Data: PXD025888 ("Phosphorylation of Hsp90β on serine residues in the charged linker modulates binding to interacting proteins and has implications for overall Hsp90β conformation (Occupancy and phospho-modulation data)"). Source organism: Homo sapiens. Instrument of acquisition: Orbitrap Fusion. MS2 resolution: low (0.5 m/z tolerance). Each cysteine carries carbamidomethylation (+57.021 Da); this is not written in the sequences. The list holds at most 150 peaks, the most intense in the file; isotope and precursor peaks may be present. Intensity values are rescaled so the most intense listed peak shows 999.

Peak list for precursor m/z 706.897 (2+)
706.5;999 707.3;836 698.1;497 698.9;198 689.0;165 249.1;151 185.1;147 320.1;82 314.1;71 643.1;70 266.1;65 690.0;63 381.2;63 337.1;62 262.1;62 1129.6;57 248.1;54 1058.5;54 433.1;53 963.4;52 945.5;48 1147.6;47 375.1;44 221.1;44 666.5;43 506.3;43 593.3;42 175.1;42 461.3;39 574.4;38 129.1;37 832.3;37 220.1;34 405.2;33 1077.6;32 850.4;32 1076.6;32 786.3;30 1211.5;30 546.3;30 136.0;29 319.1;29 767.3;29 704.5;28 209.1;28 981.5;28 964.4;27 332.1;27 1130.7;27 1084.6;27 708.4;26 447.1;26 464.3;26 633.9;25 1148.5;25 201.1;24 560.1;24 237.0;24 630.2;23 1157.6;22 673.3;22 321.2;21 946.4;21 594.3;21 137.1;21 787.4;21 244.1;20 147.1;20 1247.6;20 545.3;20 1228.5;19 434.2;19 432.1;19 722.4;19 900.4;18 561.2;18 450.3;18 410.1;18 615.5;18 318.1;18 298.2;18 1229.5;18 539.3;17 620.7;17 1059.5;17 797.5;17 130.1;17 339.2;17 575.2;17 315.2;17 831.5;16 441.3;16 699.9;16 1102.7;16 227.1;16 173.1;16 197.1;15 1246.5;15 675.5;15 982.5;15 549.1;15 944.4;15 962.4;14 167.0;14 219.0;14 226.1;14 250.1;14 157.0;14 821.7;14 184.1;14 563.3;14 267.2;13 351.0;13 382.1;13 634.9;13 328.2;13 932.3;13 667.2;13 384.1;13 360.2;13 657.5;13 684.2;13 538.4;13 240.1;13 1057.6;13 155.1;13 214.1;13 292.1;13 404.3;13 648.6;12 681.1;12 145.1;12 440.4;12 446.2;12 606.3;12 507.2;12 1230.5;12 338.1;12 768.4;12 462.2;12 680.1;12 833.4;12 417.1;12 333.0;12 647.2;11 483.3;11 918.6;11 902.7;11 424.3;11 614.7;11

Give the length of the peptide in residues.
The peptide is 11 residues long.

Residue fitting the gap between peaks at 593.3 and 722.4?
That is a gap of 129.1, so it matches glutamate (E) (residue mass 129.0).

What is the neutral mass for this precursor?
The calculation (m/z − 1.00728) × 2 returns 1411.779 Da.

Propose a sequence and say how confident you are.
QHALLQEELR(+10)R(+10)
Estimated probability: 0.99

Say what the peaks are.
185.1: y1 | 248.1: b2-H2O | 249.1: b2-NH3 | 266.1: b2 | 319.1: b3-H2O | 320.1: b3-NH3 | 337.1: b3 | 433.1: b4-NH3 | 434.2: b4-NH3 iso1 | 450.3: b4 | 464.3: y3 | 545.3: b5-H2O | 563.3: b5 | 593.3: y4 | 594.3: y4 iso1 | 643.1: y10 2+ | 673.3: b6-H2O | 698.1: parent-H2O 2+ | 722.4: y5 | 850.4: y6 | 945.5: y7-H2O | 963.4: y7 | 964.4: y7 iso1 | 1058.5: y8-H2O | 1059.5: y8-H2O iso1 | 1076.6: y8 | 1129.6: y9-H2O | 1147.6: y9 | 1148.5: y9 iso1 | 1228.5: b10 | 1229.5: b10 iso1

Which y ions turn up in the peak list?
y1, y3, y4, y5, y6, y7, y8, y9 and y10.

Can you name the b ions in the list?
b2, b3, b4, b5 and b10.

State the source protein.
Rho guanine nucleotide exchange factor 2 (ARHGEF2, Q92974), residues 810 to 820.

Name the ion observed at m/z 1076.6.
The ion y8 gives the peak at m/z 1076.6; it corresponds to the last 8 residues (LLQEELRR), charge 1+.